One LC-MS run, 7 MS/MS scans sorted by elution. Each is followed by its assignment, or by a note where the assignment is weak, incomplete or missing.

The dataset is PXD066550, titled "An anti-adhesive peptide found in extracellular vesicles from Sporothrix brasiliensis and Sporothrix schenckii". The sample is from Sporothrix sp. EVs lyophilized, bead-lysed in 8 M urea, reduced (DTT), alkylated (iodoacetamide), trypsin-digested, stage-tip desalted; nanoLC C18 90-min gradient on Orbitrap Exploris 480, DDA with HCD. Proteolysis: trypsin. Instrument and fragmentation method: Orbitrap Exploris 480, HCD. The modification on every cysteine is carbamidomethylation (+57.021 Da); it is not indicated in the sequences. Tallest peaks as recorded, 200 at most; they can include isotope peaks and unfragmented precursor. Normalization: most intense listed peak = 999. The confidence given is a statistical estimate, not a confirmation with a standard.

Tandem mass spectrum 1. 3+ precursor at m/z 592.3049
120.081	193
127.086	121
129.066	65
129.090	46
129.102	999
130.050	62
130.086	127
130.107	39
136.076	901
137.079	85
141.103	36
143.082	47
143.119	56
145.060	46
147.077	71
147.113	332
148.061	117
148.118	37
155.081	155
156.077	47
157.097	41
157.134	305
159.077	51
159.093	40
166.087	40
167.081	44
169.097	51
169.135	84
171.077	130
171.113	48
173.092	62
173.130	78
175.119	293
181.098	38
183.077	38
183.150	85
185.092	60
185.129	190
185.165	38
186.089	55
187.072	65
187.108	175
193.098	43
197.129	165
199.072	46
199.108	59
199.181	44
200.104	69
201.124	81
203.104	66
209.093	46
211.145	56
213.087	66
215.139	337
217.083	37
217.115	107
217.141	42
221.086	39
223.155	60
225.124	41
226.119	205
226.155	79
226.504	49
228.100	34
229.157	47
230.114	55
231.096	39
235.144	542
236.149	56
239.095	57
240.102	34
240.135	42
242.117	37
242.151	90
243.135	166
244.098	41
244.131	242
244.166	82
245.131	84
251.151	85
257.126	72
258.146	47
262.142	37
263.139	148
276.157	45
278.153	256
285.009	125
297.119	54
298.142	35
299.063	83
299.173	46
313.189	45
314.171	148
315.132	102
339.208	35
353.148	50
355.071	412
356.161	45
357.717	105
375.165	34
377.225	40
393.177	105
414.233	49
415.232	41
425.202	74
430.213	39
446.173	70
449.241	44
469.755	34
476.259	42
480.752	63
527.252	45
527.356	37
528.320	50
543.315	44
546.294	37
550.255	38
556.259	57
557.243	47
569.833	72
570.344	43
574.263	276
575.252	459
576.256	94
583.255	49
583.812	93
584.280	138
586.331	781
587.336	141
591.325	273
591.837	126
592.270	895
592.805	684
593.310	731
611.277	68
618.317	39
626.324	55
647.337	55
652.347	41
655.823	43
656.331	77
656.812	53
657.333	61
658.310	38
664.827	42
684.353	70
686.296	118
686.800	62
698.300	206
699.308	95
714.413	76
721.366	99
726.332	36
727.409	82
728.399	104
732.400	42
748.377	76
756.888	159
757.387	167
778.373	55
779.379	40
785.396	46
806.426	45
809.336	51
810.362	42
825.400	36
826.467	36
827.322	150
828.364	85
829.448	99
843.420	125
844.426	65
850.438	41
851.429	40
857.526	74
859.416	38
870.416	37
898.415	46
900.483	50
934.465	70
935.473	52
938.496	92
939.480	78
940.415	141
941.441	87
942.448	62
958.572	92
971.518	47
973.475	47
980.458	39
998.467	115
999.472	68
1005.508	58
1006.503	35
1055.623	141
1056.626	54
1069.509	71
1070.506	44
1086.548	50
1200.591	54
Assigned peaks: 147.113 [y1+ +K]; 276.157 [y2+ +E]; 543.315 [y5+ +GPL]; 728.399 [y7+ +GQ]; 843.420 [y8+ +N[+0.9840]]; 971.518 [y9+ +K]; 1086.548 [y10+ +D]; 1200.591 [y11+ +N]; 664.827 [y12++ +Q]; 721.366 [y13++ +L]; 756.888 [y14++ +A]; 806.426 [y15++ +V]; 263.139 [b2+ +YV]; 129.102 [y1-H2O+]; 130.086 [y1-NH3+]; 258.146 [y2-H2O+]; 825.400 [y8-H2O+]; 1069.509 [y10-NH3+]; 655.823 [y12-H2O++]; 748.377 [y14-NH3++]; 245.131 [b2-H2O+]; 235.144 [a2+]; 136.076 [Y immonium]; 130.107 [y1-H2O+ isotope]; 137.079 [Y immonium isotope]; 148.118 [y1+ isotope]; 236.149 [a2+ isotope]; 757.387 [y14++ isotope]; 844.426 [y8+ isotope]; 1070.506 [y10-NH3+ isotope]
Possible peptides:
#1 YVALQNDKN[+0.9840]GQGPLEK [0.80]

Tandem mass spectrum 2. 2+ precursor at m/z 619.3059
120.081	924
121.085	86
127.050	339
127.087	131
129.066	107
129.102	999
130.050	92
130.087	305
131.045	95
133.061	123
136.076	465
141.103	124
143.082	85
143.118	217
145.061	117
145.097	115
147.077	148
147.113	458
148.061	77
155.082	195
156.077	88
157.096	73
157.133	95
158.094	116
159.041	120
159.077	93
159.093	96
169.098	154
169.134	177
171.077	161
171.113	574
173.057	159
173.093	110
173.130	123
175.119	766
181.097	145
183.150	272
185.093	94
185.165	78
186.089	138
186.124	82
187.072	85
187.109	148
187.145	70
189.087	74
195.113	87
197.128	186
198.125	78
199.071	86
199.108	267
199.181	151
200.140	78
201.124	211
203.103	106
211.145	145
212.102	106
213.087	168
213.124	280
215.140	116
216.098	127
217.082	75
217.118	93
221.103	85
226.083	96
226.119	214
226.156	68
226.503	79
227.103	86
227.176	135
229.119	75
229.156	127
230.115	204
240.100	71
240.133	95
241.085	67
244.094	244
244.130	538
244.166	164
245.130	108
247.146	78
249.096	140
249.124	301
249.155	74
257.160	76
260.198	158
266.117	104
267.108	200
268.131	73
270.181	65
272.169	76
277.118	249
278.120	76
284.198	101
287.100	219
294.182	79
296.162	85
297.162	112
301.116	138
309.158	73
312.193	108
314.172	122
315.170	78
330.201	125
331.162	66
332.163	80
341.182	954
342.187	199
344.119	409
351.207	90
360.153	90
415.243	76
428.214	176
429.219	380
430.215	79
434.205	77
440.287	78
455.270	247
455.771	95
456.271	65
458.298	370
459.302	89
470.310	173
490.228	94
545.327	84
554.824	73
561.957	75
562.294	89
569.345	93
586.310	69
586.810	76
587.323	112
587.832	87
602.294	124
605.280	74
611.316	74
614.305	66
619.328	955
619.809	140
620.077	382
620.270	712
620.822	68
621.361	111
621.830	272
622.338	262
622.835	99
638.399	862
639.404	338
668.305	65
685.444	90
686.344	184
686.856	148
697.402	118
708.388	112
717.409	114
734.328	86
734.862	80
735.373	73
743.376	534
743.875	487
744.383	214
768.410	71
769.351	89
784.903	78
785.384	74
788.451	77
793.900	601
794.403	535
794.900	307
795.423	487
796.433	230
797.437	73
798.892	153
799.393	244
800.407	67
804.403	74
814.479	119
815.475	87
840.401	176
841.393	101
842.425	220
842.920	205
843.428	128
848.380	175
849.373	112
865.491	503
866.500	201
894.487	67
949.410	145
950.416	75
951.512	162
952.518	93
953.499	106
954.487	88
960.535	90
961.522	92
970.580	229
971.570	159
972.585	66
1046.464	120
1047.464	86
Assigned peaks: 147.113 [y1+ +K]; 260.198 [y2+ +I]; 458.298 [y4+ +PT]; 621.361 [y5+ +Y]; 708.388 [y6+ +S]; 795.423 [y7+ +S]; 894.487 [y8+ +V]; 951.512 [y9+ +G]; 159.041 [b1+ +[+43.0058]-D]; 287.100 [b2+ +Q]; 344.119 [b3+ +G]; 129.102 [y1-H2O+]; 130.087 [y1-NH3+]; 440.287 [y4-H2O+]; 131.045 [a1+]; 136.076 [Y immonium]; 459.302 [y4+ isotope]; 796.433 [y7+ isotope]; 797.437 [y7+ 2nd isotope]; 952.518 [y9+ isotope]
Possible peptides:
#1 [+43.0058]-DQGVSSYPTIK [0.40]

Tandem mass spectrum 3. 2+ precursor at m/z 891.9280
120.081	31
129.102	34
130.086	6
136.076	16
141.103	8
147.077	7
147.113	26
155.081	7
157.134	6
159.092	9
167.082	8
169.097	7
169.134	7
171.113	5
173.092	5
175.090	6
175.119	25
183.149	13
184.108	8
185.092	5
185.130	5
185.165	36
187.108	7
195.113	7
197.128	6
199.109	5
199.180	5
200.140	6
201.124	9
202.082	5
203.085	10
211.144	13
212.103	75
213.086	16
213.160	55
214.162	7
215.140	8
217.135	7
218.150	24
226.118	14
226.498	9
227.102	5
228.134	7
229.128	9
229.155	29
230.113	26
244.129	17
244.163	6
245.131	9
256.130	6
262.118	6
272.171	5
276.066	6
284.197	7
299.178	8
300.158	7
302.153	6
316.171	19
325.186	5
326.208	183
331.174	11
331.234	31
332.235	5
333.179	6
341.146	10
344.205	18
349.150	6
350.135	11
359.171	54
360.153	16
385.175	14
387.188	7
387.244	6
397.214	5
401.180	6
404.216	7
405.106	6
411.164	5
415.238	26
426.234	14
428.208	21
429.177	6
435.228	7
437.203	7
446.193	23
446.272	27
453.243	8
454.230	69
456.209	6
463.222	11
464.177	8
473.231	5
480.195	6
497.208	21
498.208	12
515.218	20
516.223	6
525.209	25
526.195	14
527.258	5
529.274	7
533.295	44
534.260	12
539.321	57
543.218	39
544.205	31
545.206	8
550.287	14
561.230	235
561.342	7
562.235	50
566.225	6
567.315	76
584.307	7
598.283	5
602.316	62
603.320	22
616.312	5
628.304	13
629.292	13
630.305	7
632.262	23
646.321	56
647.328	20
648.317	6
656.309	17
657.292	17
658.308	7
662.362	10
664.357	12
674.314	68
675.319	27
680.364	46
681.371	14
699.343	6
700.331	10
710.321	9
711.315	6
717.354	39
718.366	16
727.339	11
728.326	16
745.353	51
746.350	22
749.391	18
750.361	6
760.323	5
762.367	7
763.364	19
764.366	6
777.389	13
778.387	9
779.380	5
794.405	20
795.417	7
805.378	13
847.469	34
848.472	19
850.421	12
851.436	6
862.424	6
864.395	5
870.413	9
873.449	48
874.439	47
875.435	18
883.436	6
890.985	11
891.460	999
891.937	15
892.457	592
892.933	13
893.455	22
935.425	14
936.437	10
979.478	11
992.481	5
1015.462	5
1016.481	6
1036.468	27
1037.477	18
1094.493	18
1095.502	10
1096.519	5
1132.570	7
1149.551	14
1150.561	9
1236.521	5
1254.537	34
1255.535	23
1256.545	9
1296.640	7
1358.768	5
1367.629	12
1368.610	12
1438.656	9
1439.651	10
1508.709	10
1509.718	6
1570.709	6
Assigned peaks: 147.113 [y1+ +K]; 218.150 [y2+ +A]; 333.179 [y3+ +D]; 404.216 [y4+ +A]; 602.316 [y6+ +PT]; 749.391 [y7+ +F]; 850.421 [y8+ +T]; 979.478 [y9+ +E]; 1094.493 [y10+ +D]; 1254.537 [y11+ +C]; 1367.629 [y12+ +I]; 1438.656 [y13+ +A]; 213.160 [b2+ +VL]; 344.205 [b3+ +M]; 415.238 [b4+ +A]; 129.102 [y1-H2O+]; 130.086 [y1-NH3+]; 200.140 [y2-H2O+]; 201.124 [y2-NH3+]; 387.188 [y4-NH3+]; 584.307 [y6-H2O+]; 1236.521 [y11-H2O+]; 711.315 [y13-NH3++]; 1015.462 [b9-H2O+]; 185.165 [a2+]; 387.244 [a4+]; 120.081 [F immonium]; 214.162 [b2+ isotope]; 603.320 [y6+ isotope]; 1095.502 [y10+ isotope]; 1255.535 [y11+ isotope]; 1256.545 [y11+ 2nd isotope]; 1439.651 [y13+ isotope]
Possible peptides:
#1 VLMAICDETFPTADAK selected as M+1 [0.99]
Monoisotopic mass: 1780.8376 Da

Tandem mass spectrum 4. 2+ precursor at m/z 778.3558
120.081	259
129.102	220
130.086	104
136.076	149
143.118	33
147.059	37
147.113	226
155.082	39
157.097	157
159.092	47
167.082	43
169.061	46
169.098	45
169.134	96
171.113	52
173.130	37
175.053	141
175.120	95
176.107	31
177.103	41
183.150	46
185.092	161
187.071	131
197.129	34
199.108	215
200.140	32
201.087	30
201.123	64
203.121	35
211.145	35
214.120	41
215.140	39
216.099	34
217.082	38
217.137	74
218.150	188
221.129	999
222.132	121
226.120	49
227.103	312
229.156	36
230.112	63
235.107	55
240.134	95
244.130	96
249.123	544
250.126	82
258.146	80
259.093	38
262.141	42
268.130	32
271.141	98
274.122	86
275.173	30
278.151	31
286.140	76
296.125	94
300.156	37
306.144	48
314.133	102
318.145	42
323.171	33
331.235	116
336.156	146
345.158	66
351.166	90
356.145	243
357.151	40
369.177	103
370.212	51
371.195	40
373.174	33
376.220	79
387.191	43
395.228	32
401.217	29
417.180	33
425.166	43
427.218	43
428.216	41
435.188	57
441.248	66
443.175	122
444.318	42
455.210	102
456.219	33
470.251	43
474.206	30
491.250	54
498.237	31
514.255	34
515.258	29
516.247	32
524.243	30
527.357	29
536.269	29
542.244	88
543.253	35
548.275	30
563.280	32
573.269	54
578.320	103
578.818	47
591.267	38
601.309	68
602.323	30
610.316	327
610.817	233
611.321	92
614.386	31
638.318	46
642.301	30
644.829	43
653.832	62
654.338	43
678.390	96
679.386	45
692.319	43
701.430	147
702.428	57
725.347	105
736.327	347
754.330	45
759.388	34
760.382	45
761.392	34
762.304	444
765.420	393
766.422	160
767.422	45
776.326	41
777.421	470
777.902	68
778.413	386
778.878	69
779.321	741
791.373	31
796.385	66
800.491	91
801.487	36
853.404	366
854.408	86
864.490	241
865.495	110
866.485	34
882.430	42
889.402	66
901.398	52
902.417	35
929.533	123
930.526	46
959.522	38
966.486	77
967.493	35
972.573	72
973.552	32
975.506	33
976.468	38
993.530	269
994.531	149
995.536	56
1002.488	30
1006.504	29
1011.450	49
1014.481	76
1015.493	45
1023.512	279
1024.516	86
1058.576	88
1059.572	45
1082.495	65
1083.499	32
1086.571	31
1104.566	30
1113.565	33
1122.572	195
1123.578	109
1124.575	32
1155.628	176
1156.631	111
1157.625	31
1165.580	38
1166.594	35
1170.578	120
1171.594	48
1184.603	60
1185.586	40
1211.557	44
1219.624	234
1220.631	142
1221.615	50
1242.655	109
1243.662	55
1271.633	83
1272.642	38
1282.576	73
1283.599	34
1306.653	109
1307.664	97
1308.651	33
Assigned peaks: 147.113 [y1+ +K]; 262.141 [y2+ +D]; 591.267 [y5+ +AEE]; 754.330 [y6+ +Y]; 882.430 [y7+ +K]; 1011.450 [y8+ +E]; 1082.495 [y9+ +A]; 1211.557 [y10+ +E]; 1282.576 [y11+ +A]; 175.053 [b1+ +[+43.0058]-M]; 274.122 [b2+ +V]; 345.158 [b3+ +A]; 474.206 [b4+ +E]; 129.102 [y1-H2O+]; 130.086 [y1-NH3+]; 244.130 [y2-H2O+]; 373.174 [y3-H2O+]; 736.327 [y6-H2O+]; 147.059 [a1+]; 136.076 [Y immonium]; 1083.499 [y9+ isotope]
Possible peptides:
#1 [+43.0058]-MVAEAEKYAEEDK [0.40]

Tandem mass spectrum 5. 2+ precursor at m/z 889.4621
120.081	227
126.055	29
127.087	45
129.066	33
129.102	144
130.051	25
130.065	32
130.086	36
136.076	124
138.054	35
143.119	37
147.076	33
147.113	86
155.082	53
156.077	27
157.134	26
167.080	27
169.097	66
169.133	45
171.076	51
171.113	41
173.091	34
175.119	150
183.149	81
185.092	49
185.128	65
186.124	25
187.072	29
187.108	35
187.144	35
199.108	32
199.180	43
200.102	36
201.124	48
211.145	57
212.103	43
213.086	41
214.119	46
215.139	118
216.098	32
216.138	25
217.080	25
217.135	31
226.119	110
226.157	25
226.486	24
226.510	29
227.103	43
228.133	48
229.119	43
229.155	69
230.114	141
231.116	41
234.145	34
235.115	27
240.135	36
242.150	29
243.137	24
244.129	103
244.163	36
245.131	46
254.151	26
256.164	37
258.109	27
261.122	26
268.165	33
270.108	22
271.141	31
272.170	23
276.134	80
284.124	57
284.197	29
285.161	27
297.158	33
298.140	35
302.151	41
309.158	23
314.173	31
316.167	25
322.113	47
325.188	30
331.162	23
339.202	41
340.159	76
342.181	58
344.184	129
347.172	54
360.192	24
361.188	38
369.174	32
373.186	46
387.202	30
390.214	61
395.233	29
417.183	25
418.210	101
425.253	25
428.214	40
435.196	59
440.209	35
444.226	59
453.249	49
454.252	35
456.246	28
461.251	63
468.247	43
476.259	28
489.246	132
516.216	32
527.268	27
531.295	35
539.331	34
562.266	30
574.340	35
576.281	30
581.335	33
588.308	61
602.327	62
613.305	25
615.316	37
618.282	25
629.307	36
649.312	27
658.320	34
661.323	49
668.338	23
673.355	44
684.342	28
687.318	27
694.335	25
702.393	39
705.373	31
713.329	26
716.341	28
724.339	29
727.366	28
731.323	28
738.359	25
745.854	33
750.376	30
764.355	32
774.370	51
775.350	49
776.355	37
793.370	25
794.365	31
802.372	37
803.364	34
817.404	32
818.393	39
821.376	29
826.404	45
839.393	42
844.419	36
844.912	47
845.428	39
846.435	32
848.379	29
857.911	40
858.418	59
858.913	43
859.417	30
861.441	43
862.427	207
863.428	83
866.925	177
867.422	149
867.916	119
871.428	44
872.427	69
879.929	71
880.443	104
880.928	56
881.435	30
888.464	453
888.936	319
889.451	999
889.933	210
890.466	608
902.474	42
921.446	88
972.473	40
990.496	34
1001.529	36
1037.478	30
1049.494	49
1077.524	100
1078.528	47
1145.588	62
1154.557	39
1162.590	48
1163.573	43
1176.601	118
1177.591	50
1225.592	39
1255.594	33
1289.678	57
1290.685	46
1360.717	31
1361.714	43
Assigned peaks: 147.113 [y1+ +K]; 234.145 [y2+ +S]; 862.427 [y8+]; 990.496 [y9+ +Q]; 1077.524 [y10+ +S]; 1176.601 [y11+ +V]; 1289.678 [y12+ +L]; 1360.717 [y13+ +A]; 129.066 [b2+ +AG]; 276.134 [b3+ +F]; 347.172 [b4+ +A]; 418.210 [b5+ +A]; 489.246 [b6+ +A]; 602.327 [b7+ +L]; 129.102 [y1-H2O+]; 130.086 [y1-NH3+]; 216.138 [y2-H2O+]; 844.419 [y8-H2O+]; 972.473 [y9-H2O+]; 845.428 [y17-NH3++]; 390.214 [a5+]; 461.251 [a6+]; 214.119 [internal-AAA]; 256.164 [internal-AAL]; 284.124 [internal-PAD]; 284.197 [internal-ALV]; 297.158 [internal-QPA]; 361.188 [internal-FAAA]; 516.216 [internal-PADTM]; 120.081 [F immonium]; 863.428 [y8+ isotope]; 1078.528 [y10+ isotope]; 1290.685 [y12+ isotope]; 1361.714 [y13+ isotope]
Possible peptides:
#1 AGFAAALVSQPADTMLSK [0.45]
#2 AGFAAAIVSQPADTMLSK [0.45]
Mass alone cannot separate the I and L versions.

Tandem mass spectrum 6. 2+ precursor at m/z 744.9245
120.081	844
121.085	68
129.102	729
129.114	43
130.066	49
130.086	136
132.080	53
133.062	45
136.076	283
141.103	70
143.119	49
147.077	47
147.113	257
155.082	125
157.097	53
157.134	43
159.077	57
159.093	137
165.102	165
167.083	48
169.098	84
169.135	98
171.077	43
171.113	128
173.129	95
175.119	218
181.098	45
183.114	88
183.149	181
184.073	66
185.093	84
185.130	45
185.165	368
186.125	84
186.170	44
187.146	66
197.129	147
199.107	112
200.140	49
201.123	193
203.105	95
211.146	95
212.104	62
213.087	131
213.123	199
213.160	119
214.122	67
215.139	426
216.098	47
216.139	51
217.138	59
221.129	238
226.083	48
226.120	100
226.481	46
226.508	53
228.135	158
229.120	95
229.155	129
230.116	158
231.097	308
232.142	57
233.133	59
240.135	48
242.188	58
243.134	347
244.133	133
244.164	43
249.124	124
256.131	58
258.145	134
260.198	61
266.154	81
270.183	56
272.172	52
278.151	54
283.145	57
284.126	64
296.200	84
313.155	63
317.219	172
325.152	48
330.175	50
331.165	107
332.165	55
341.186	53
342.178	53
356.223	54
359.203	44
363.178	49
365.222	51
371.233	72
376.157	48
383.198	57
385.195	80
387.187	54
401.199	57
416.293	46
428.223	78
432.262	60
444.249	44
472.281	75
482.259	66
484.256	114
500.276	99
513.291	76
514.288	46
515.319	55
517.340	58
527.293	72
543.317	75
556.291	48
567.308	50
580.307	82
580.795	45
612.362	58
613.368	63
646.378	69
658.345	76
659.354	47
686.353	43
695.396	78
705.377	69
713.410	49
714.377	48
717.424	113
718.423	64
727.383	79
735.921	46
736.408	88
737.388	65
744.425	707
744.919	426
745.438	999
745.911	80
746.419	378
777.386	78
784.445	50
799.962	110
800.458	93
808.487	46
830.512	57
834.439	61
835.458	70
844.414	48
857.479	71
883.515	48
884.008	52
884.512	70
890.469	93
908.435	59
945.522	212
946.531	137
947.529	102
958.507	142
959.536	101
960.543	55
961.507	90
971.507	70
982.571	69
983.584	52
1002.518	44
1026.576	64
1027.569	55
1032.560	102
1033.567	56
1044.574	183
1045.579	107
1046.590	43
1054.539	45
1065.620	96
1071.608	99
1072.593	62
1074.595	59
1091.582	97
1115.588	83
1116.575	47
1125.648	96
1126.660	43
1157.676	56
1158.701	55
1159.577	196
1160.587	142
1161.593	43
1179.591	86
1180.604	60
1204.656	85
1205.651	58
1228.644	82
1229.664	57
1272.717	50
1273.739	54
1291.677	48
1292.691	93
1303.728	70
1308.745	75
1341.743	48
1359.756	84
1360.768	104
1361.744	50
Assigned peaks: 147.113 [y1+ +K]; 260.198 [y2+ +L]; 317.219 [y3+ +G]; 416.293 [y4+ +V]; 517.340 [y5+ +T]; 646.378 [y6+ +E]; 717.424 [y7+ +A]; 830.512 [y8+ +I]; 945.522 [y9+ +D]; 1157.676 [y11+ +LV]; 1272.717 [y12+ +D]; 1359.756 [y13+ +S]; 331.165 [b3+ +KSD]; 444.249 [b4+ +L]; 543.317 [b5+ +V]; 658.345 [b6+ +D]; 971.507 [b9+ +IAE]; 1228.644 [b12+ +TVG]; 1341.743 [b13+ +L]; 129.102 [y1-H2O+]; 130.086 [y1-NH3+]; 242.188 [y2-H2O+]; 1026.576 [y10-H2O+]; 514.288 [y10-NH3++]; 199.107 [b2-NH3+]; 313.155 [b3-H2O+]; 1054.539 [b10-H2O+]; 515.319 [a5+]; 735.921 [precursor-NH3++]; 744.425 [precursor++]; 332.165 [b3+ isotope]; 659.354 [b6+ isotope]; 718.423 [y7+ isotope]; 946.531 [y9+ isotope]; 947.529 [y9+ 2nd isotope]; 1360.768 [y13+ isotope]
Possible peptides:
#1 KSDLVDIAETVGLK selected as M+1 [0.90]
Monoisotopic mass: 1486.8243 Da

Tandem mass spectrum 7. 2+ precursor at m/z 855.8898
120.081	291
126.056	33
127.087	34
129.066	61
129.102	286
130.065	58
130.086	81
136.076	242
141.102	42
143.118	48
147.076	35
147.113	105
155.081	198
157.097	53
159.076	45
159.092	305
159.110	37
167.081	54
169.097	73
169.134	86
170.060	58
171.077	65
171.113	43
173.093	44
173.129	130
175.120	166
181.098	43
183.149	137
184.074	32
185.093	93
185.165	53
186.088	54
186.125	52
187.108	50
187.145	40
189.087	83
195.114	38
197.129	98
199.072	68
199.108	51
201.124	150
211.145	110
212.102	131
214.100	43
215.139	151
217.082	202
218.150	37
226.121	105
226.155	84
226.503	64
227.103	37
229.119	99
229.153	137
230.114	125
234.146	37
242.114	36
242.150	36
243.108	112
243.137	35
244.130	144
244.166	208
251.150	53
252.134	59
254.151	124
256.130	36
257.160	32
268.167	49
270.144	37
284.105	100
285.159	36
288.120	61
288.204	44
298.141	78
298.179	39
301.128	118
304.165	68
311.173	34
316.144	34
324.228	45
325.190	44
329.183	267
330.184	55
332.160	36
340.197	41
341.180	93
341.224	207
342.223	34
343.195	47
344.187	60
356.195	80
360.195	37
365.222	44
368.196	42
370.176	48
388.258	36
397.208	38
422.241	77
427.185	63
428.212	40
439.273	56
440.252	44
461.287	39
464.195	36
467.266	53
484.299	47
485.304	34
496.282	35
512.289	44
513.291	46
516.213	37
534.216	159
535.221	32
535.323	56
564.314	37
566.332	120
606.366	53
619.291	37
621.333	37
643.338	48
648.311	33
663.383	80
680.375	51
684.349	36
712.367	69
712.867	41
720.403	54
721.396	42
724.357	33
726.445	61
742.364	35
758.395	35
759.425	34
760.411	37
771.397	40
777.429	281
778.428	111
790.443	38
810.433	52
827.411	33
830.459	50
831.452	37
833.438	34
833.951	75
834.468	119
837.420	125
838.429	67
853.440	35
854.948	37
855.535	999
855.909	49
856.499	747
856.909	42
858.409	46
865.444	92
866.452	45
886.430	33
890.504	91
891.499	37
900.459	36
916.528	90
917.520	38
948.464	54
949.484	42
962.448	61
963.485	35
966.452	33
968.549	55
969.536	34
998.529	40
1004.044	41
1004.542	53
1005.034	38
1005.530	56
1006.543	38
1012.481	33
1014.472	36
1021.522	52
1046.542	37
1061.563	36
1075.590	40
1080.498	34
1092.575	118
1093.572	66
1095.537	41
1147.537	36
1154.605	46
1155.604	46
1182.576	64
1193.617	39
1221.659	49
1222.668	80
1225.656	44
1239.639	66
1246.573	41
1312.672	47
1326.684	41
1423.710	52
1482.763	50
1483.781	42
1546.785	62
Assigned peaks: 147.113 [y1+ +K]; 218.150 [y2+ +A]; 388.258 [y4+ +GL]; 606.366 [y6+ +FA]; 721.396 [y7+ +D]; 865.444 [y9+ +GS]; 1012.481 [y10+ +M[+15.9949]]; 1246.573 [y12+ +SF]; 301.128 [b2+ +WN]; 464.195 [b3+ +Y]; 129.102 [y1-H2O+]; 130.086 [y1-NH3+]; 201.124 [y2-NH3+]; 1182.576 [y12-CH4SO+]; 284.105 [b2-NH3+]; 120.081 [F immonium]; 136.076 [Y immonium]; 159.092 [W immonium]; 866.452 [y9+ isotope]
Possible peptides:
#1 WNYSFM[+15.9949]GSDFAGLAK selected as M+1 [0.50]